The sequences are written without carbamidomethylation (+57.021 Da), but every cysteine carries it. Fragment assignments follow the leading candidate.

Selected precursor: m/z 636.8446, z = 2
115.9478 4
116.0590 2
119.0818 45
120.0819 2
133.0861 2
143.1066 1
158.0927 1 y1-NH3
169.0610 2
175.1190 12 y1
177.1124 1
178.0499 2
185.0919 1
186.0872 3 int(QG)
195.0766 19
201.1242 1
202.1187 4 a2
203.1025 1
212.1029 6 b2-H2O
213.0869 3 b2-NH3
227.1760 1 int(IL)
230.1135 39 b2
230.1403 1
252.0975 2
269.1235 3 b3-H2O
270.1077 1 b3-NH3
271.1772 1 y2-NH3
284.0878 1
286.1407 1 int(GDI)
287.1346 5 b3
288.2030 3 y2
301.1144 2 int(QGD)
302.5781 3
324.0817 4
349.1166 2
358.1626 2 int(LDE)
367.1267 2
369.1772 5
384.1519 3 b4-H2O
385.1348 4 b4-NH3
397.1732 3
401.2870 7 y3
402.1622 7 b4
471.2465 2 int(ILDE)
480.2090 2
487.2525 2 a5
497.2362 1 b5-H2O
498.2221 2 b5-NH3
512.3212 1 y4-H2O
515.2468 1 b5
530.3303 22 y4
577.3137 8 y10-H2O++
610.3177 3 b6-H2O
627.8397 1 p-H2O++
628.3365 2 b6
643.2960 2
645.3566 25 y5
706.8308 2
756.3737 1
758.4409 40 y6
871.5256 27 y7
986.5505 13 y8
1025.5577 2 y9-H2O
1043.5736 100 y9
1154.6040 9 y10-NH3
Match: TQGDILDEILR
Certainty: 99%
Mods: none
Elemental formula: C54H93N15O20
Monoisotopic mass: 1271.6721 Da
Mass error: +2.0 ppm
Bond coverage: 9 of 10
Observed mass: 1271.675 Da

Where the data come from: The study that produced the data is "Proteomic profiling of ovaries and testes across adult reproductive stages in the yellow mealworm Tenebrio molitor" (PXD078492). Species of origin: Tenebrio molitor. Experimental condition: material: ovary; time: 1 days post-eclosion. Digestion was done with trypsin. Tandem mass spectra were obtained on Q Exactive HF by means of HCD fragmentation.